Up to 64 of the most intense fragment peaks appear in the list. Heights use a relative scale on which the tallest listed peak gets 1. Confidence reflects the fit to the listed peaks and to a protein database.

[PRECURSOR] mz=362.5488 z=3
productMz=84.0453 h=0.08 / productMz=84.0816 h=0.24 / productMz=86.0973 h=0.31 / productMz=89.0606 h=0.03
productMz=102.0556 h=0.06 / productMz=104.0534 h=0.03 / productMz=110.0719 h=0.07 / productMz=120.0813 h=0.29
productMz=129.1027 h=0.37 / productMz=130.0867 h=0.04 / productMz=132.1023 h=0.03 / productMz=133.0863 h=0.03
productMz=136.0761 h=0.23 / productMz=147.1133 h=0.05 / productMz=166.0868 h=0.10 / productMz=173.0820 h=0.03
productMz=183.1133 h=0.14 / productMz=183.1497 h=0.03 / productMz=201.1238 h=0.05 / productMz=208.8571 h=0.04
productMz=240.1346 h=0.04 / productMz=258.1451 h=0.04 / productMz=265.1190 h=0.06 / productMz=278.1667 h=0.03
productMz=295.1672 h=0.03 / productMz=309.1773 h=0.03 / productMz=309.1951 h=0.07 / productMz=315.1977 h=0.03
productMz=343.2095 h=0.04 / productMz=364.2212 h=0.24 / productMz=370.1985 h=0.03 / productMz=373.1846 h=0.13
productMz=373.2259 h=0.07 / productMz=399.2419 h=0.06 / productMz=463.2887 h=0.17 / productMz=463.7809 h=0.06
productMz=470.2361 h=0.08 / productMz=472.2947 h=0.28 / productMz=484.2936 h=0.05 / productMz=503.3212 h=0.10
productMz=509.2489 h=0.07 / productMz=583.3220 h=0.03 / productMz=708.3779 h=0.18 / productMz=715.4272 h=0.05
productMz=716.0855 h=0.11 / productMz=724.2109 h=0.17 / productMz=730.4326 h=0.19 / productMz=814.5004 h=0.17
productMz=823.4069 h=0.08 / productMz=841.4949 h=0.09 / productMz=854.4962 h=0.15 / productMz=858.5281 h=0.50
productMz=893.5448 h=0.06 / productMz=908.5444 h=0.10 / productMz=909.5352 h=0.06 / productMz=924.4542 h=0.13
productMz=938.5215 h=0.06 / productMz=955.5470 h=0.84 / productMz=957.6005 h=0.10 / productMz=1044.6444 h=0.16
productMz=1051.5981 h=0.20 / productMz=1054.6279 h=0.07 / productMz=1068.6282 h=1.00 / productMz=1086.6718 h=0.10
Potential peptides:
  TRDPIVKEK	90%
PTMs: none
Elemental formula: C47H84N14O15
Precursor mass error: +0.5 ppm
Backbone bonds with an ion: 4 of 8
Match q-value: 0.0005
Organism: Homo sapiens
Measured neutral mass: 1084.625 Da
Annotated peaks: {"84.0453": "imm E-H2O", "84.0816": "imm K-NH3", "86.0973": "imm L/I", "102.0556": "imm E", "129.1027": "y1-H2O", "130.0867": "y1-NH3", "147.1133": "y1", "258.1451": "y2-H2O", "373.1846": "b3", "470.2361": "b4", "503.3212": "y4", "583.3220": "b5"}

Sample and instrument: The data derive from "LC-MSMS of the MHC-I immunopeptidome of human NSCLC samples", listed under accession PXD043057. Source organism: Homo sapiens. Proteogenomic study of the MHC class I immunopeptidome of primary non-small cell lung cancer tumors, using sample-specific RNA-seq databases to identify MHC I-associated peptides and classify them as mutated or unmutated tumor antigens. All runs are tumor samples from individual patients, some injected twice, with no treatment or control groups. Conditions of this sample: material: lung tumor tissue; clinical group: non-small cell lung carcinoma; extract: MHC class I immunoprecipitation (W6/32), eluted peptides. Enzyme field: none; sample not digested. Instrument | orbitrap.